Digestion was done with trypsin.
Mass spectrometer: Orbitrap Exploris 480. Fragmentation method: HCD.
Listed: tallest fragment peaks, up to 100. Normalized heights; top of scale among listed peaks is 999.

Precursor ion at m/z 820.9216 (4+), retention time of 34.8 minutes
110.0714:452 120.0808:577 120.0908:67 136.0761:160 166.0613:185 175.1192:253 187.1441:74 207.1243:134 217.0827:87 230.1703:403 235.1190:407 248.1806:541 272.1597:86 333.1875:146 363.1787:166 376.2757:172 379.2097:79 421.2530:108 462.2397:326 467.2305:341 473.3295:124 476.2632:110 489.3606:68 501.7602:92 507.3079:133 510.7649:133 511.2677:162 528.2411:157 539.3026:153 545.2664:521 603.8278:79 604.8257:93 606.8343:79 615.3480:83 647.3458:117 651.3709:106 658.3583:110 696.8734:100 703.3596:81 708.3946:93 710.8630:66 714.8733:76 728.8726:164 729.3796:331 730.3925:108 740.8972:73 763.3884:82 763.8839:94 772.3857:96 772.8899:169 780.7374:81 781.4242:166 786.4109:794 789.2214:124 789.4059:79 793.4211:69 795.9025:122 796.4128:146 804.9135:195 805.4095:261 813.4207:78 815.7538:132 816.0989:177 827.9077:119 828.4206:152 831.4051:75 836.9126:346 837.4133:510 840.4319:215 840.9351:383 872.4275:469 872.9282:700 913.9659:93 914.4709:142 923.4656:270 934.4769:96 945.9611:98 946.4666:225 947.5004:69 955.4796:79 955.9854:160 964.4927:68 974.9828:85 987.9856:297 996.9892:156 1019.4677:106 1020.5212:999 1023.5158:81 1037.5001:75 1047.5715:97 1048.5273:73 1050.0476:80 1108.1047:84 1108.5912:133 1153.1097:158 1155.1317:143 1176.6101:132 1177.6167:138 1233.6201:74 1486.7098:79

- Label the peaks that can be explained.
  175.1192 = y1 +R, 545.2664 = y5, 658.3583 = y6 +I, 729.3796 = y7 +A, 786.4109 = y8 +G, 923.4656 = y9 +H, 462.2397 = y9 2+, 1020.5212 = y10 +P, 510.7649 = y10 2+, 1176.6101 = y12 +GV, 804.9135 = y16 2+, 539.3026 = b5 2+, 603.8278 = b6 2+ +E, 647.3458 = b7 2+ +S, 728.8726 = b8 2+ +Y, 772.3857 = b9 2+ +S, 836.9126 = b10 2+ +E, 872.4275 = b11 2+ +A, 945.9611 = b12 2+ +F, 528.2411 = y5-NH3, 501.7602 = y10-H2O 2+, 796.4128 = y16-NH3 2+, 763.3884 = b9-H2O 2+, 763.8839 = b9-NH3 2+, 827.9077 = b10-H2O 2+, 987.9856 = b13-NH3 2+, 207.1243 = PH-CO internal, 217.0827 = ES internal, 235.1190 = PH internal, 272.1597 = TLG internal, 363.1787 = PHGA internal, 379.2097 = HGAI internal, 476.2632 = PHGAI internal, 110.0714 = immonium H, 120.0808 = immonium F, 136.0761 = immonium Y, 230.1703 = cleaved tag, 511.2677 = y10 2+ isotope, 772.8899 = b9 2+ isotope, 805.4095 = y16 2+ isotope, 837.4133 = b10 2+ isotope, 872.9282 = b11 2+ isotope, 1177.6167 = y12 isotope

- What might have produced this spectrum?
  - (+229.16)-K(+229.16)M(+15.99)EVDESYSEAFTLGVPHGAIPGSER (99%)

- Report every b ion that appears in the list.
  b5, b6, b7, b8, b9, b10, b11 and b12.